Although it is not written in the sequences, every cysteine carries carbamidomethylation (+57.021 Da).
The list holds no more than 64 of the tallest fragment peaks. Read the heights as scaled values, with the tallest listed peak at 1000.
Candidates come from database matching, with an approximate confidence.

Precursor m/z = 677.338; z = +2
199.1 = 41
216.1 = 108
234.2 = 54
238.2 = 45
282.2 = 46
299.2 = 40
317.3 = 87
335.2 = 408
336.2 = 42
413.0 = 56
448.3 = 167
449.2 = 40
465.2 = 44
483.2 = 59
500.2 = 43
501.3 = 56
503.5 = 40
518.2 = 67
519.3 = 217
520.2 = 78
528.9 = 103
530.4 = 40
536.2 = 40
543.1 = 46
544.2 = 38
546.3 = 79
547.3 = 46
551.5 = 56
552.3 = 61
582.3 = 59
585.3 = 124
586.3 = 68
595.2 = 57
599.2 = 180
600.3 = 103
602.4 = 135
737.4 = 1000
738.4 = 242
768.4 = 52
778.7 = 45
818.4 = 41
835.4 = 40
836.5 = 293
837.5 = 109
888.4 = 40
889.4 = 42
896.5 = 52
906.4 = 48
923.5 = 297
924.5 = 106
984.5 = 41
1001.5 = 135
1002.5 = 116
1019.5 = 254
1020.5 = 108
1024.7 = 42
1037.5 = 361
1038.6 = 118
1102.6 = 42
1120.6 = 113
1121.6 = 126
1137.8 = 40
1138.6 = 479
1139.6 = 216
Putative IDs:
1. SQTNSVAM[+15.9949]AITSK - 99%
Mods: oxidation on M8
Calculated monoisotopic mass: 1352.6606 Da
Matched intensity: 75%
Protein: ATP synthase subunit b (atpF, A0A1Z3N3P3)
Residues: 128-140
Residues whose order the peaks leave open: S1-Q2, A7-M8, S12-K13
Peak annotations: [(199.1, "b2-NH3+"), (216.1, "b2+"), (234.2, "y2+"), (299.2, "b3-H2O+"), (317.3, "b3+"), (335.2, "y3+"), (448.3, "y4+"), (449.2, "y4+ isotope"), (500.2, "b5-H2O+"), (501.3, "b5-NH3+"), (518.2, "b5+"), (519.3, "y5+"), (520.2, "y5+ isotope"), (599.2, "b6-H2O+"), (737.4, "y7+"), (738.4, "y7+ isotope"), (818.4, "b8-NH3+"), (835.4, "b8+"), (836.5, "y8+"), (837.5, "y8+ isotope"), (888.4, "b9-H2O+"), (889.4, "b9-NH3+"), (906.4, "b9+"), (923.5, "y9+"), (924.5, "y9+ isotope"), (1001.5, "b10-H2O+"), (1019.5, "b10+"), (1037.5, "y10+"), (1038.6, "y10+ isotope"), (1102.6, "b11-H2O+"), (1120.6, "b11+"), (1121.6, "y11-NH3+"), (1138.6, "y11+"), (1139.6, "y11+ isotope")]

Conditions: Sample details: organism: Bdellovibrio bacteriovorus; material: cells; extract: sucrose gradient top fraction (soluble cytosolic proteins); method: LTQ Orbitrap Velos, CID, 120 min stepped gradient. Protease used: trypsin. Fragment ions were generated by CID. Fragment tolerance: 0.5 m/z.